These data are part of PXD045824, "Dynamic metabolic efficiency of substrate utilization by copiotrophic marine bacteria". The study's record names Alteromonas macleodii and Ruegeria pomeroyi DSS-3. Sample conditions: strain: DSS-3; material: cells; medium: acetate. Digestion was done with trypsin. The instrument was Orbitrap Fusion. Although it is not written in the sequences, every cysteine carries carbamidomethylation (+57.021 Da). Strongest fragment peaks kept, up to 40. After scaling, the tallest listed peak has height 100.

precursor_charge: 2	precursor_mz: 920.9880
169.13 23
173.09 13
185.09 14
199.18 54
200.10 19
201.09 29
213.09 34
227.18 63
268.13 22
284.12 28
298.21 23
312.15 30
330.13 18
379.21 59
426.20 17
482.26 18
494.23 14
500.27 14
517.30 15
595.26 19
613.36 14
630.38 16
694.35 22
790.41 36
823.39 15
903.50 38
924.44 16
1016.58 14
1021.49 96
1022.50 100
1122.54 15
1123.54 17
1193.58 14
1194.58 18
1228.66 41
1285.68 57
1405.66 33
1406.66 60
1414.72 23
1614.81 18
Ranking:
* LLAEEGPDILCLQEIK - 99%
Share of listed intensity explained: 42%
Bonds covered: 10 of 15
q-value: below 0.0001
Source protein: Exodeoxyribonuclease III, putative (SPO3425, Q5LMY7)
Taxon: Ruegeria pomeroyi
Order not fixed by the main ion series: P7-D8, Q13-K16
Assignments: y4 517.30, y5 +L 630.38, y6 +C 790.41, y7 +L 903.50, y8 +I 1016.58, y10 +PD 1228.66, y11 +G 1285.68, y12 +E 1414.72, y14 +AE 1614.81, b2 +LL 227.18, b3 +A 298.21, y4-NH3 500.27, y5-NH3 613.36, b11-H2O 1193.58, a2 199.18, internal EGP 284.12, internal AEE 330.13, b11-H2O isotope 1194.58